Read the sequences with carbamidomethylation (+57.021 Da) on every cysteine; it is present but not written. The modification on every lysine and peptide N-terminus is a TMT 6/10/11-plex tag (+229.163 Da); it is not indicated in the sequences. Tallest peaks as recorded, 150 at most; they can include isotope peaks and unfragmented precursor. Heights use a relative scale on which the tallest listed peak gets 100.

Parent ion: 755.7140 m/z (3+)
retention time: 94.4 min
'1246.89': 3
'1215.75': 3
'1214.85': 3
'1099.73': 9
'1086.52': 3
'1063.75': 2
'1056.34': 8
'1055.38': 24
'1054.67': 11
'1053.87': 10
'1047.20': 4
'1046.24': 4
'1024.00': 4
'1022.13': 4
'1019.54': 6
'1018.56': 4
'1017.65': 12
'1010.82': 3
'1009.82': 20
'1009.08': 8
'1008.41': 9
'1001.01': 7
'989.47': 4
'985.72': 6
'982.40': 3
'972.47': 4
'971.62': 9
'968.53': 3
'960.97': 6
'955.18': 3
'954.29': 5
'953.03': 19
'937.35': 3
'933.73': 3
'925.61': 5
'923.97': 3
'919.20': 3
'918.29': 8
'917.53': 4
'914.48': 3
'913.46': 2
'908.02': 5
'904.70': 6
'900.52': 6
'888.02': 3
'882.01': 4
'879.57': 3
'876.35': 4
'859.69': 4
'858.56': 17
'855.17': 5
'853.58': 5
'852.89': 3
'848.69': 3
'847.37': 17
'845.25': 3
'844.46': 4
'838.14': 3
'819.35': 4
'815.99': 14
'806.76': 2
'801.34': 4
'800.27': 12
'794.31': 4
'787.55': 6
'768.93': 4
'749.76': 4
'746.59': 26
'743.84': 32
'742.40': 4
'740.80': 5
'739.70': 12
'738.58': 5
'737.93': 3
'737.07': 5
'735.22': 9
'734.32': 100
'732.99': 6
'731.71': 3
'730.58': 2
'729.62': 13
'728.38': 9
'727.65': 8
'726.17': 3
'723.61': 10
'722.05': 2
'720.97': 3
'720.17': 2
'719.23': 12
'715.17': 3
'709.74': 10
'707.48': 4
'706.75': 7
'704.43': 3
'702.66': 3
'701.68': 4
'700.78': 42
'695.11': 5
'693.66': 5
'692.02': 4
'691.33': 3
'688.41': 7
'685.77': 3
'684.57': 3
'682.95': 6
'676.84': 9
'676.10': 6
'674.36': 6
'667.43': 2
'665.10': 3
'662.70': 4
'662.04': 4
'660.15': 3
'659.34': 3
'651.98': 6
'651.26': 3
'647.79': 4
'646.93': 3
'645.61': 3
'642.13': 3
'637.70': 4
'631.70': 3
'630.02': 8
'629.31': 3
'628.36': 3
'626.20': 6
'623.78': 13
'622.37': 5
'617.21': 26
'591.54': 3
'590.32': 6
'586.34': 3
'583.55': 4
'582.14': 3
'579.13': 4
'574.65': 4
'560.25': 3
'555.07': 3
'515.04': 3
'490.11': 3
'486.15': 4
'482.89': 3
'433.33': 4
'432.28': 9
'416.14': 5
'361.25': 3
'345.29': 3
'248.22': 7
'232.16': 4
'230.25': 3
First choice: IESDLALQM(ox)TATEGQAEGR
P(correct): 0.99
Mods: oxidation on M9 | Elemental formula: C90[13C]4H158N25[15N]O36S | Monoisotopic mass: 2264.1157 Da | Intensity explained: 26% | Backbone bonds with an ion: 11 of 18 | Protein match: Uncharacterized protein (PAPYR_1427, A0ABQ8USX2) | Organism: Paratrimastix pyriformis | Neutral mass: 2264.120 Da
Labelled peaks:
700.78	b11-H2O²⁺
617.21	y6
746.59	y7
953.03	b16²⁺ or y18-H2O²⁺
847.37	y8
858.56	b6
815.99	b13-H2O²⁺
623.78	b9²⁺
1017.65	b17²⁺
709.74	b11²⁺
432.28	y4
1099.73	b8
728.38	y7-H2O
971.62	b7
1019.54	y10
232.16	y2
972.47	b7 iso1
859.69	b6 iso1
433.33	y4 iso1
560.25	y5
361.25	y3

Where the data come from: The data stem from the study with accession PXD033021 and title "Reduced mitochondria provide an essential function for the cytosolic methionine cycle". Taxonomy: Paratrimastix pyriformis. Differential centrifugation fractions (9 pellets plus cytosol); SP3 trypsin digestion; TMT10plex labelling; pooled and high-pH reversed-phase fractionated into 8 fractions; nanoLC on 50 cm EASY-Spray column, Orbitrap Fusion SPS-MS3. Proteins were digested with trypsin. Note that the data were acquired on Orbitrap Fusion with CID fragmentation. Fragment masses are of low resolution, good to about 0.5 m/z.